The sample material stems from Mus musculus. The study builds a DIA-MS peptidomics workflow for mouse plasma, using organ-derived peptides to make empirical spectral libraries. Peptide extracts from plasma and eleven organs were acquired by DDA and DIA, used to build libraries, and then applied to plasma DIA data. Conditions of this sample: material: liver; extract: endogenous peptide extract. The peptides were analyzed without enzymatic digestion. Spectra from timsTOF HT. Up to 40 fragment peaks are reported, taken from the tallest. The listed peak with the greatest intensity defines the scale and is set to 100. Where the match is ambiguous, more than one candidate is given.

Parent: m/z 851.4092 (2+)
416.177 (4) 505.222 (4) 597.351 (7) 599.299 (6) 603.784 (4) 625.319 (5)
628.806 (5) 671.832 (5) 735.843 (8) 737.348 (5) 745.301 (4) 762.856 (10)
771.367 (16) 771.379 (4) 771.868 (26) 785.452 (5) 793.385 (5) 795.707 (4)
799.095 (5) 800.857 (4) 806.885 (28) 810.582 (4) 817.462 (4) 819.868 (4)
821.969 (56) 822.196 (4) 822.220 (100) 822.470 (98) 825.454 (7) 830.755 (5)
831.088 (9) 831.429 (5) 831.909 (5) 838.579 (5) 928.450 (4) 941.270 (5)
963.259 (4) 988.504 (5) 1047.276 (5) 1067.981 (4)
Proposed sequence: HKAFLEVNEEGSEAAA
Confidence in the match: probable
PTMs: none
Molecular formula: C73H112N20O27
Error: +1.9 ppm
Matched intensity: 23%
Cleavages seen: 6 of 15
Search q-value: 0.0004
Fragment assignments:
416.177 (4)[unknown] 505.222 (4)[y6] 597.351 (7)[b5] 599.299 (6)[b10++] 603.784 (4)[unknown] 625.319 (5)[unknown]
628.806 (5)[unknown] 671.832 (5)[unknown] 735.843 (8)[b13++] 737.348 (5)[unknown] 745.301 (4)[y8-H2O] 762.856 (10)[b14-NH3++]
771.367 (16)[b14++] 771.379 (4)[unknown] 771.868 (26)[b14++ iso1] 785.452 (5)[unknown] 793.385 (5)[unknown] 795.707 (4)[unknown]
799.095 (5)[unknown] 800.857 (4)[unknown] 806.885 (28)[b15++] 810.582 (4)[unknown] 817.462 (4)[unknown] 819.868 (4)[unknown]
821.969 (56)[unknown] 822.196 (4)[unknown] 822.220 (100)[unknown] 822.470 (98)[unknown] 825.454 (7)[b7] 830.755 (5)[unknown]
831.088 (9)[unknown] 831.429 (5)[unknown] 831.909 (5)[unknown] 838.579 (5)[unknown] 928.450 (4)[unknown] 941.270 (5)[unknown]
963.259 (4)[unknown] 988.504 (5)[unknown] 1047.276 (5)[unknown] 1067.981 (4)[unknown]